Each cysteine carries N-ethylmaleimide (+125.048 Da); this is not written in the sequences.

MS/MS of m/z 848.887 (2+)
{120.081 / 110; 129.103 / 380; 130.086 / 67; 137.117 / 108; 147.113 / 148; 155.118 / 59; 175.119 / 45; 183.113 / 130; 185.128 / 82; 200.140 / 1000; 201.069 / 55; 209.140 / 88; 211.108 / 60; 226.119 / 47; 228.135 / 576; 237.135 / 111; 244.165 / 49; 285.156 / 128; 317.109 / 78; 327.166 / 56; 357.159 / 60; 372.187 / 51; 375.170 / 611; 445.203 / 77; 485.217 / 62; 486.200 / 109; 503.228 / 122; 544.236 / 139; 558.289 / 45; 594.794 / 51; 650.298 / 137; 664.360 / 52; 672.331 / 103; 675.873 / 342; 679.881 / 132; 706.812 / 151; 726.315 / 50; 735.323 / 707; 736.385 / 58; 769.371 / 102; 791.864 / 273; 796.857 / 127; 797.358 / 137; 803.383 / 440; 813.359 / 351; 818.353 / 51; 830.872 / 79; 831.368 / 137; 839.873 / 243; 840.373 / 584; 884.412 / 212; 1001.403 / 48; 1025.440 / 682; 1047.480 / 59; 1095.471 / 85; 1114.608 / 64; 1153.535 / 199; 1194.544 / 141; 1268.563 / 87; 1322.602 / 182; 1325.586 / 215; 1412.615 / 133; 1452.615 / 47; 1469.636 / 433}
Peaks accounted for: y1 +K 147.113; y2 +C 375.170; y3 +Q 503.228; y4 +F 650.298; y5 +Y 813.359; y7 +PD 1025.440; y8 +K 1153.535; y9 +D 1268.563; y10 +G 1325.586; y11 +S 1412.615; y11²⁺ 706.812; y12 +G 1469.636; y12²⁺ 735.323; y13²⁺ +L 791.864; b2 +NL 228.135; b3 +G 285.156; b4 +S 372.187; b6 +GD 544.236; b7 +K 672.331; b9 +PD 884.412; b10 +Y 1047.480; b11 +F 1194.544; b12 +Q 1322.602; y1-H2O 129.103; y1-NH3 130.086; y2-H2O 357.159; y3-H2O 485.217; y3-NH3 486.200; y12-NH3 1452.615; y12-H2O²⁺ 726.315; b2-NH3 211.108; a2 200.140; precursor-H2O²⁺ 839.873; precursor-NH3²⁺ 840.373; GSGD internal 317.109; immonium F 120.081
Rank 1: NLGSGDKPDYFQCK 0.99
Formula: C74H109N19O25S
Calculated mass: 1695.7563 Da
Explained intensity: 75%
Organism: Drosophila melanogaster
Neutral mass: 1695.759 Da
Residues whose order the peaks leave open: P8-D9

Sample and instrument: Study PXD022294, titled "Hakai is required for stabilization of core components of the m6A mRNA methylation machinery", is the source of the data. Sample from Drosophila melanogaster. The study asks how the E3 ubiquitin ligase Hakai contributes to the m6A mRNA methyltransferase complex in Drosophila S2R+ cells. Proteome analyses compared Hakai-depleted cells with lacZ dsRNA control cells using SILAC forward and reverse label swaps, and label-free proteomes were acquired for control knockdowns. Sample conditions: strain: S2R+; material: cells; silac mix: Hakai knockdown (heavy) vs lacZ control knockdown (light), forward. The sample was digested using trypsin. Instrument: Q Exactive Plus (fragmentation by HCD).